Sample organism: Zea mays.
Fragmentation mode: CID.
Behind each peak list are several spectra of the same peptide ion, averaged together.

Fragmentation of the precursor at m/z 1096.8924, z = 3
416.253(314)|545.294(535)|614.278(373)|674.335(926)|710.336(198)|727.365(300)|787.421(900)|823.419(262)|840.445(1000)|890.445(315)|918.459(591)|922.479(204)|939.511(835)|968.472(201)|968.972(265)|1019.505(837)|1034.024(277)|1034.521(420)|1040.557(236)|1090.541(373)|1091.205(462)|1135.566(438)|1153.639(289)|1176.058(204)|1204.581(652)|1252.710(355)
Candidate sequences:
  GQGTGNVLIVTLVDAETESSINATMLEEGLAR	probable
Mods: none | Formula: C138H234N38O52S | Calculated mass: 3287.6555 Da | Intensity explained: 82% | Bond coverage: 15 of 31
Annotation: [(416.253, "y4"), (545.294, "y5"), (614.278, "b7"), (674.335, "y6"), (710.336, "b8-17"), (727.365, "b8"), (787.421, "y7"), (823.419, "b9-17"), (840.445, "b9"), (918.459, "y8"), (922.479, "b10-17"), (939.511, "b10"), (1019.505, "y9"), (1040.557, "b11"), (1090.541, "y10"), (1091.205, "precursor-17^3"), (1153.639, "b12"), (1204.581, "y11"), (1252.710, "b13")]